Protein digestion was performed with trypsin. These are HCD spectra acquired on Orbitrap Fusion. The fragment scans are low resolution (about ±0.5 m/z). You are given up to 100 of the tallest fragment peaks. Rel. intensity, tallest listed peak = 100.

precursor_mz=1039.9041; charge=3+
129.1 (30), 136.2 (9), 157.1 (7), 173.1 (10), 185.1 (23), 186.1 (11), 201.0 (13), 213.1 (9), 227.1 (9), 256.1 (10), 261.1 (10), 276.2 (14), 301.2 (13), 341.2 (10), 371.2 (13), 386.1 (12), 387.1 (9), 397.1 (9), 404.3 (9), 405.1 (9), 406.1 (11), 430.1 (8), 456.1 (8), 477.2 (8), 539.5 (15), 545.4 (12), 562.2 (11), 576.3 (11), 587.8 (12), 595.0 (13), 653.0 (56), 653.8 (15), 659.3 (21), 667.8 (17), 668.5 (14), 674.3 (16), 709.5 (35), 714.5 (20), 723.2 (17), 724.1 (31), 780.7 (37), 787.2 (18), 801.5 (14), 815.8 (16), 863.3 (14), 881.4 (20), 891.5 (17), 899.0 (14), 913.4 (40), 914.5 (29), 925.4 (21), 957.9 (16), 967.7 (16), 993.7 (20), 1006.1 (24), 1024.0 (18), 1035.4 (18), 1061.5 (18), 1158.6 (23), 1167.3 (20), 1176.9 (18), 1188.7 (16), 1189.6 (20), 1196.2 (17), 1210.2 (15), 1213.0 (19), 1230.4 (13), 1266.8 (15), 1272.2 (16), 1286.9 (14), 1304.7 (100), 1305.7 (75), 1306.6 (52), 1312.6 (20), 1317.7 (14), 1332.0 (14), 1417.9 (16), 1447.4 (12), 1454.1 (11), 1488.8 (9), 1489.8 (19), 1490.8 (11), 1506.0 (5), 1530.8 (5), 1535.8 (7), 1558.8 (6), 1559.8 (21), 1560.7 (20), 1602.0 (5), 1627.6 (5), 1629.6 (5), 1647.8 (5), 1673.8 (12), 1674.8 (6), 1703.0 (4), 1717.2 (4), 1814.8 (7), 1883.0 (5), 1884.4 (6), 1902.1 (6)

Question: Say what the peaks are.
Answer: 674.3 [y6]; 1304.7 [y11]; 653.0 [y11(2+)]; 1417.9 [y12 +I]; 709.5 [y12(2+)]; 1488.8 [y13 +A]; 1559.8 [y14 +A]; 780.7 [y14(2+)]; 213.1 [b2 +VI]; 913.4 [b8]; 1188.7 [b10 +FQ]; 1317.7 [b11 +E]; 659.3 [b11(2+)]; 1558.8 [b13 +QL]; 1629.6 [b14 +A]; 1158.6 [b20(2+)]; 129.1 [y1-H2O]; 1061.5 [y9-NH3]; 1189.6 [y10-H2O]; 185.1 [a2]; 595.0 [b10(2+) or y16-H2O(3+)]; 815.8 [b14(2+) or b21(3+)]; 914.5 [b8 iso1]; 1305.7 [y11 iso1]; 1560.7 [y14 iso1]

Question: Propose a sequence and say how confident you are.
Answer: VISSRQEIFQEQLAAIPEFKELGPLFK [high]

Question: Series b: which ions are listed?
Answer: b2, b8, b10, b11, b13, b14 and b20.